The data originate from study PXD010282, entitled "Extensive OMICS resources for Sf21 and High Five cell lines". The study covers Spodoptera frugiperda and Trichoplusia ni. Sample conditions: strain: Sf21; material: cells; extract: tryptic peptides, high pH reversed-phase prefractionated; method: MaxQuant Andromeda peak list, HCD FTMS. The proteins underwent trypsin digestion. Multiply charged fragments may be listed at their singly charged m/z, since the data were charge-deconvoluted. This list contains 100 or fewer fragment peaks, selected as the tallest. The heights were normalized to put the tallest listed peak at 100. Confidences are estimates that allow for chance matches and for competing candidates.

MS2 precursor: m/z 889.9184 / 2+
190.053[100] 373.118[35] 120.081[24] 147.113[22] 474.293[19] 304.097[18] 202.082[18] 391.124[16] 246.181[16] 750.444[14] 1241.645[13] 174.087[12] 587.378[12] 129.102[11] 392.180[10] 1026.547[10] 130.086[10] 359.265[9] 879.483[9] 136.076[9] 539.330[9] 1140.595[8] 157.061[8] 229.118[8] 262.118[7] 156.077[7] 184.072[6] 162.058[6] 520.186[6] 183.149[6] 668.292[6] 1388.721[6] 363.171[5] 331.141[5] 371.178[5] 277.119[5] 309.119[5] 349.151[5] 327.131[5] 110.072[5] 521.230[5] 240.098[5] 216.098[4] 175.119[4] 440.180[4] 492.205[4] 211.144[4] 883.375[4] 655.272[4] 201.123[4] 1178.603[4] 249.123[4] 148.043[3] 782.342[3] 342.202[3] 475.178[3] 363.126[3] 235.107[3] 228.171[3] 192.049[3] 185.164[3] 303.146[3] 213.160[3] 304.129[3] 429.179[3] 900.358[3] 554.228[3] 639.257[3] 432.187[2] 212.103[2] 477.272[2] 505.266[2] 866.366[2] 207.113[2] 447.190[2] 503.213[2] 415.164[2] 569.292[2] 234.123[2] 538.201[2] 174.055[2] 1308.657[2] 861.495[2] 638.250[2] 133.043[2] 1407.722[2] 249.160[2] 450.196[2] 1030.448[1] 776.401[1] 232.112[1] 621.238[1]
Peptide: [Acetyl]-M[Oxidation]NSFTNFEYLDIVK
Assignment confidence: 0.99
Runners-up: none
Modified residues: acetylation on the N-terminus and oxidation on M1; Monoisotopic mass: 1777.8233 Da; Mass error: -0.6 ppm; Explained intensity: 78%; Backbone bonds with an ion: 13 of 13; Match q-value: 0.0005; Measured neutral mass: 1777.822 Da; Stretches of unproven order: none
Assignments: 120.081: imm(F), 129.102: y1-H2O, 130.086: y1-NH3, 136.076: imm(Y), 147.113: y1, 162.058: a1, 174.087: int(NS-CO), 184.072: int(NS-H2O), 185.164: int(IV-CO), 190.053: b1, 201.123: int(LD-CO), 202.082: int(NS), 207.113: int(SF-CO), 213.160: int(IV), 216.098: int(TN), 228.171: y2-H2O, 229.118: int(LD), 234.123: int(NF-CO), 235.107: int(SF), 240.098: b2-CH4SO, 246.181: y2, 249.123: int(FT), 262.118: int(NF), 277.119: int(FE), 304.097: b2, 327.131: b3-CH4SO, 331.141: int(NSF-H2O), 342.202: int(LDI), 349.151: int(NSF), 359.265: y3, 373.118: b3-H2O, 391.124: b3, 392.180: int(YLD), 440.180: int(FEY), 450.196: int(NSFT), 474.293: y4, 505.266: y8-NH3^2, 520.186: b4-H2O, 538.201: b4, 554.228: int(NFEY), 587.378: y5, 621.238: b5-H2O, 750.444: y6, 879.483: y7, 900.358: b7, 1026.547: y8, 1140.595: y9, 1241.645: y10, 1388.721: y11